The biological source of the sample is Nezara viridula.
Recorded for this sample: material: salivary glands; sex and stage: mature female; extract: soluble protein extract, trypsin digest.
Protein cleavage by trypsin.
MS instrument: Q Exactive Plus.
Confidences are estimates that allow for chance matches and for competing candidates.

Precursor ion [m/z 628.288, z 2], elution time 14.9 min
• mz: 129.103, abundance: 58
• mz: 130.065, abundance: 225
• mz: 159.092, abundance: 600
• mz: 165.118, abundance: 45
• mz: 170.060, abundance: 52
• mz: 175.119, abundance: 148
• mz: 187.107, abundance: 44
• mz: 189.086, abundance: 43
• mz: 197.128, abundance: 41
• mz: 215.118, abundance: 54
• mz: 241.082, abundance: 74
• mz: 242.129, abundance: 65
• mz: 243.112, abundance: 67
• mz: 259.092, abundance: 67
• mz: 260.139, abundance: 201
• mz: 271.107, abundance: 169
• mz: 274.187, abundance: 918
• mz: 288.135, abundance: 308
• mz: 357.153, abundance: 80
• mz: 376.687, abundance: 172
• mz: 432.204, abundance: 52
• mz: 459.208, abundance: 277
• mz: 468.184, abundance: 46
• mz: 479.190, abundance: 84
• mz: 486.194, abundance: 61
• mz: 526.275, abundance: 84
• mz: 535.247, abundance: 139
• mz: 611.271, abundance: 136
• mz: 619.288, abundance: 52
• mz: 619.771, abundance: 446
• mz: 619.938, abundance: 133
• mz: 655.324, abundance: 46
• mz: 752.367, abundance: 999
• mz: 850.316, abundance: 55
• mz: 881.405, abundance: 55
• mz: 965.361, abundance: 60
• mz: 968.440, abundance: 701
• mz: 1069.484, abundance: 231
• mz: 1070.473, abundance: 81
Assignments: y1 = 175.119; y2 = 274.187; y4 = 526.275; y5 = 655.324; y6 = 752.367; y6++ = 376.687; y7 = 881.405; y8 = 968.440; y9 = 1069.484; y9++ = 535.247; b2 = 288.135; y7-H2O++ = 432.204; b3-H2O = 357.153; b4-H2O = 486.194; a2 = 260.139; precursor-H2O++ = 619.288; precursor-NH3++ = 619.771; TS internal = 189.086; PEHD internal = 479.190; immonium W = 159.092
Best candidate: WTSEPEHDVR
Confidence in the match: firm
Mods: none
Theoretical neutral mass: 1254.5629 Da
Bond coverage: 8 of 9
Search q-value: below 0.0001
Measured neutral mass: 1254.561 Da
Residues whose order the peaks leave open: H7-D8